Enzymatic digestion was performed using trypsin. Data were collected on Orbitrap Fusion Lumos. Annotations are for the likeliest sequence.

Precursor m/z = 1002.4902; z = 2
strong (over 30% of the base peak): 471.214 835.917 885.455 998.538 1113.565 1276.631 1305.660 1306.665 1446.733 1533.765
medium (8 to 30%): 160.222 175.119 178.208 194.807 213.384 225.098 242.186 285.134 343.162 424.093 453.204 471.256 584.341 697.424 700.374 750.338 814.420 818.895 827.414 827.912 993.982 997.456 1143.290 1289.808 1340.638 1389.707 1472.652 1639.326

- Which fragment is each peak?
  175.119: y1 +R, 700.374: y7, 814.420: y8 +N, 885.455: y9 +A, 998.538: y10 +I, 1113.565: y11 +D, 1276.631: y12 +Y, 1389.707: y13 +L, 1446.733: y14 +G, 1533.765: y15 +S, 835.917: y16 2+ +H, 471.214: b3 +WFH, 453.204: b3-H2O, 993.982: prec-NH3 2+, 225.098: internal HS, 285.134: internal FH

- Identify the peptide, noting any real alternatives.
  WFHSGLYDIANGGPVSQR
Confidence in the match: 0.99
Other possibilities: n/a

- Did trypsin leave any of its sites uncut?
  No.